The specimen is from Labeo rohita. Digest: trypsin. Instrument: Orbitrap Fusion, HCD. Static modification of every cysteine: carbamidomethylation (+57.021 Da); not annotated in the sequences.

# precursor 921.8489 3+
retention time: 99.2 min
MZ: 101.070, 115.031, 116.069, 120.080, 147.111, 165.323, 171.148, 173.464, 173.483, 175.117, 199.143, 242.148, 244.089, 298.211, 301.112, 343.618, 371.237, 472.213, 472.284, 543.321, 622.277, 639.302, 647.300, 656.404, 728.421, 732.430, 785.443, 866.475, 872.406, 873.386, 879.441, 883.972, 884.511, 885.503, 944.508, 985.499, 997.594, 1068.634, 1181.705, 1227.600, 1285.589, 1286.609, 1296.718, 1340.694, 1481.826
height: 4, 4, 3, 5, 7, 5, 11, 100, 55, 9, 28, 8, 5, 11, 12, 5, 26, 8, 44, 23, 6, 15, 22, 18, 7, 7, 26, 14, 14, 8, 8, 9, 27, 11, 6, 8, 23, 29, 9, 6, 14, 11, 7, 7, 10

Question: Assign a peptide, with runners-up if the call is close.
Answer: VVVPLGYTDPQLGQDIALVELATPVR
Confidence: 99%
Other contenders: none found

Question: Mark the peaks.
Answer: y_1 175.117, y_3 371.237, y_4 472.284, y_5 543.321, y_6 656.404, y_7 785.443, y_8 884.511, y_9 997.594, y_10 1068.634, y_11 1181.705, y_14 1481.826, b_2 199.143, b_3 298.211, b_7 728.421, b_9 944.508, a_2 171.148, internal QL 242.148, internal QD 244.089, internal GQD 301.112, internal PQLGQD 639.302, internal PLGYTD 647.300, immonium Q 101.070